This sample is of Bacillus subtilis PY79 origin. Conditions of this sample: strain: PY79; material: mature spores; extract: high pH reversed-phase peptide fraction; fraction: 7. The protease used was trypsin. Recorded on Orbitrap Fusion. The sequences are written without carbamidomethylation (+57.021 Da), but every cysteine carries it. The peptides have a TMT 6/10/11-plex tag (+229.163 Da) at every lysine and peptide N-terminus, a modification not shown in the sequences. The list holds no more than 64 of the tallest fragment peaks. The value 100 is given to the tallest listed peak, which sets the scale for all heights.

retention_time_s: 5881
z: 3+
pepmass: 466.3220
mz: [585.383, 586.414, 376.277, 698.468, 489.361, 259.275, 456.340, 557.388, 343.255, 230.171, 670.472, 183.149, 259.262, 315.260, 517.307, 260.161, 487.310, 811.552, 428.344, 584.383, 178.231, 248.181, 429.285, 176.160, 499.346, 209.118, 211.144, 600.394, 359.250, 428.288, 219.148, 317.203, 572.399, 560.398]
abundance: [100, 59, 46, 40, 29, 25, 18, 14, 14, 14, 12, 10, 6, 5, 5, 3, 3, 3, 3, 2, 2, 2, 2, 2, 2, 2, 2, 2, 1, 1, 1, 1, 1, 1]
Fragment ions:
  183.149 int(IP-CO)
  211.144 int(IP)
  230.171 tag ion
  315.260 a1
  343.255 b1
  359.250 y1-NH3
  376.277 y1
  428.344 a2
  456.340 b2
  489.361 y2
  557.388 a3
  585.383 b3
  586.414 y3
  670.472 a4
  698.468 b4
  811.552 b5
Proposed sequence: LLEIIPIK (99%)
Calculated mass: 1395.9471 Da
Precursor error: -2.1 ppm
Explained intensity: 85%
Backbone bonds with an ion: 7 of 7
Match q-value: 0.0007
Neutral mass: 1395.944 Da